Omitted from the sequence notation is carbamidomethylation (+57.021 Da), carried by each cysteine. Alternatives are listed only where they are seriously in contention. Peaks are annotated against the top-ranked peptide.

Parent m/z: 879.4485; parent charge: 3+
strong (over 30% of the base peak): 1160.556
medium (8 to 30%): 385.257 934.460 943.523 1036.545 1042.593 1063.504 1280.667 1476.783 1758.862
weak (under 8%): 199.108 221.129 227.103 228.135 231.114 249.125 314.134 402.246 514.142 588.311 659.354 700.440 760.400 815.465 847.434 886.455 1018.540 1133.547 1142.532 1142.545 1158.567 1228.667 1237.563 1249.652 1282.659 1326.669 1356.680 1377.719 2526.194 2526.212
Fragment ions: 402.25 y3 +NLR, 588.31 y5 +AD, 659.35 y6 +A, 760.40 y7 +T, 847.43 y8 +S, 934.46 y9 +S, 1063.50 y10 +E, 1160.56 y11 +P, 1356.68 y13 +PV, 1758.86 y17, 228.14 b2 +VQ, 1036.55 b10, 1280.67 b12 +PF, 1377.72 b13 +P, 1476.78 b14 +V, 1142.55 y11-H2O, 1018.54 b10-H2O, 886.46 b17-H2O^2+, 199.11 int. PE-CO, 227.10 int. PE, 314.13 int. PES
Hits:
- VQSDVVLHSAPFPVPESSTAADNLR | 99%
Chemical formula: C115H182N32O39
Error: -0.2 ppm
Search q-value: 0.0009
Source protein: Sodium channel protein type 4 subunit alpha B (scn4ab, Q20JQ7)
Protein positions: 1756-1780
Taxon: Danio rerio

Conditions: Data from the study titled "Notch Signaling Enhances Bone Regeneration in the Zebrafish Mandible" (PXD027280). Taxon: Danio rerio. Recorded for this sample: material: regenerating mandible tissue. Enzymatic digestion was performed using trypsin. The data come from Q Exactive HF. The peak lists were processed by MaxQuant, which moves fragments of known charge to their 1+ m/z.